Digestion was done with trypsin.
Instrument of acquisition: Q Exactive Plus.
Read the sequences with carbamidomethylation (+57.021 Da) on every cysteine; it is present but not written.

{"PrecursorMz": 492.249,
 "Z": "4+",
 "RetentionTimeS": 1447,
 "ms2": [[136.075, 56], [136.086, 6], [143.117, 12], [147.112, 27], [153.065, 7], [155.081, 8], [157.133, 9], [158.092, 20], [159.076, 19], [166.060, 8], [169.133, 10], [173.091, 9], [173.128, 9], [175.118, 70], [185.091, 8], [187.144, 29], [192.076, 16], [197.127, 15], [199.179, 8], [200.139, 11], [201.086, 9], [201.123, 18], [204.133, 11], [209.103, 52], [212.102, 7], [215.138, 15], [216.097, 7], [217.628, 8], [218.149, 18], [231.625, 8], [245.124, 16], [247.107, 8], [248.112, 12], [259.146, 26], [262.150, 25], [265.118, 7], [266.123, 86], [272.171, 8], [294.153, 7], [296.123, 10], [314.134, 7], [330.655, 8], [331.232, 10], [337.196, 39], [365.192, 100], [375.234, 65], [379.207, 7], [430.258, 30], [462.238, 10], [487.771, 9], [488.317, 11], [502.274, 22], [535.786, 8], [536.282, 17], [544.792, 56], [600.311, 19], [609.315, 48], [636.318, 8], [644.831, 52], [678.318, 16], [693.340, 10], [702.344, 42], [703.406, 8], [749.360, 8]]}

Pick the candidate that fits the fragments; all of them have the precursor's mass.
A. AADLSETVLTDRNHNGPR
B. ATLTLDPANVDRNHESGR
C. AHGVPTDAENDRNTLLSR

The answer is C.

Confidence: 99%
Labelled peaks: [(175.118, "y1"), (262.150, "y2"), (375.234, "y3"), (488.317, "y4"), (703.406, "y6"), (430.258, "y7++"), (487.771, "y8++"), (544.792, "y9++"), (609.315, "y10++"), (644.831, "y11++"), (702.344, "y12++"), (209.103, "b2"), (266.123, "b3"), (365.192, "b4"), (231.625, "b5++"), (678.318, "b7"), (749.360, "b8"), (158.092, "y1-NH3"), (245.124, "y2-NH3"), (535.786, "y9-H2O++"), (536.282, "y9-NH3++"), (600.311, "y10-H2O++"), (636.318, "y11-NH3++"), (693.340, "y12-H2O++"), (248.112, "b3-H2O"), (330.655, "b7-H2O++"), (337.196, "a4"), (169.133, "internal-VP-CO"), (173.091, "internal-AE-CO"), (173.128, "internal-LS-CO"), (187.144, "internal-TL-CO"), (197.127, "internal-VP"), (201.086, "internal-AE"), (201.123, "internal-LS"), (215.138, "internal-TL"), (216.097, "internal-NT"), (294.153, "internal-HGV"), (296.123, "internal-PTD-H2O"), (314.134, "internal-PTD")]